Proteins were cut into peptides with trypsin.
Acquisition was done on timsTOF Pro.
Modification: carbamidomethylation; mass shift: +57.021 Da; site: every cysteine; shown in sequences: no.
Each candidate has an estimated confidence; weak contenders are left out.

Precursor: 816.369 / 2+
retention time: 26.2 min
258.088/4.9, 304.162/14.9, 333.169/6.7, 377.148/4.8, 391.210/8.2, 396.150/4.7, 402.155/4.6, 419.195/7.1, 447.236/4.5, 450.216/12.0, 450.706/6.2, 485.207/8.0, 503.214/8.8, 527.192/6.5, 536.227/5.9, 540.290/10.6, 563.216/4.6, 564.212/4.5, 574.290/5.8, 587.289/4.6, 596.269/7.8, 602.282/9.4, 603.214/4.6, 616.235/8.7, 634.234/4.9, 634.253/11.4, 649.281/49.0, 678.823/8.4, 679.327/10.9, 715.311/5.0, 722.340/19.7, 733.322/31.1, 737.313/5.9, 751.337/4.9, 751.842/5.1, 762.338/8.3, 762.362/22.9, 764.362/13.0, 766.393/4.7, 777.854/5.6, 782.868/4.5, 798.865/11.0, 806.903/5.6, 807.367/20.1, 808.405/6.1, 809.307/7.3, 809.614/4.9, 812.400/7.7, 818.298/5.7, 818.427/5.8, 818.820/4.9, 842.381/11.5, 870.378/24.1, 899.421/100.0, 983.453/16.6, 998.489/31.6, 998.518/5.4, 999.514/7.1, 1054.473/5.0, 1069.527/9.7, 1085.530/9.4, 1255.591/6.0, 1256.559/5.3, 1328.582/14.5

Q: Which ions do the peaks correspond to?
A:
mz,ion
304.162,y2+ +ER
419.195,y3+ +D
649.281,y5+ +TE
762.362,y6+ +L
899.421,y7+ +H
450.216,y7++
998.489,y8+ +V
1069.527,y9+ +A
1255.591,y11+ +GE
678.823,y12++ +T
722.340,y13++ +S
377.148,b4+
563.216,b6+ +GE
634.253,b7+ +A
733.322,b8+ +V
870.378,b9+ +H
983.453,b10+ +L
1328.582,b13+ +TED
402.155,y3-NH3+
258.088,b3-H2O+
616.235,b7-H2O+
715.311,b8-H2O+
842.381,a9+
807.367,parent-H2O++
679.327,y12++ isotope

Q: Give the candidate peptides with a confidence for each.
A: MGSTGEAVHLTEDER
Estimated confidence: 0.99

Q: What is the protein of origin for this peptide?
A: Uncharacterized protein (OKA104_LOCUS10397, A0A818SG88, Adineta steineri), residues 50 to 64 (other genes whose proteins hold it: 5).